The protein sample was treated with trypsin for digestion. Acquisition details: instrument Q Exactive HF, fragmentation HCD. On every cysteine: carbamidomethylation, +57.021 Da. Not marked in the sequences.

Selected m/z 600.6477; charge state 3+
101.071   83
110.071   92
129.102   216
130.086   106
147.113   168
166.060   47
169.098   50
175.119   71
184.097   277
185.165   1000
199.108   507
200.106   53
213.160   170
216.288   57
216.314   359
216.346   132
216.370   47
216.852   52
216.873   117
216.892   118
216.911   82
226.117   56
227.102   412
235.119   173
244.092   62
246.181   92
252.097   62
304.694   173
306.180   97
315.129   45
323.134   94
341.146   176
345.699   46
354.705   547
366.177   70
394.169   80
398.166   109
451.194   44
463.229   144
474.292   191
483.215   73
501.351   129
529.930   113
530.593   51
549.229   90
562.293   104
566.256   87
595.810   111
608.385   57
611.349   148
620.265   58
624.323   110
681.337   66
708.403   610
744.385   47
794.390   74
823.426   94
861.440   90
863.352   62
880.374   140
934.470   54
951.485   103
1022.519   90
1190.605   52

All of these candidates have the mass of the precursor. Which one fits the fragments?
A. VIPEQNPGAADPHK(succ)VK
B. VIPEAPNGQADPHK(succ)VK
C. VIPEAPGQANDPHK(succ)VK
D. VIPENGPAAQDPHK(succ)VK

Pick D, VIPENGPAAQDPHK(succ)VK.

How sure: very high
What each peak is:
- 185.165: a2
- 708.403: y5
- 354.705: y5++
- 199.108: internal PE-CO
- 227.102: internal PE
- 129.102: y1-H2O
- 474.292: y3
- 341.146: internal PEN
- 235.119: internal PH
- 213.160: b2
- 147.113: y1
- 611.349: y4
- 463.229: internal PHK(succ)
- 529.930: y14+++
- 595.810: y10++
- 624.323: y11++
- 398.166: internal PENG
- 130.086: y1-NH3
- 951.485: y7
- 306.180: y4++
- 323.134: internal PEN-H2O
- 823.426: y6
- 110.071: immonium H
- 246.181: y2
- 1022.519: y8
- 566.256: internal PENGPA
- 101.071: immonium Q
- 794.390: y14++
- 483.215: internal PAAQD
- 366.177: internal HK(succ)
- 681.337: y12++
- 244.092: internal EN
- 226.117: internal GPA
- 934.470: y7-NH3
- 1190.605: y10
- 169.098: internal PA
- 315.129: internal AQD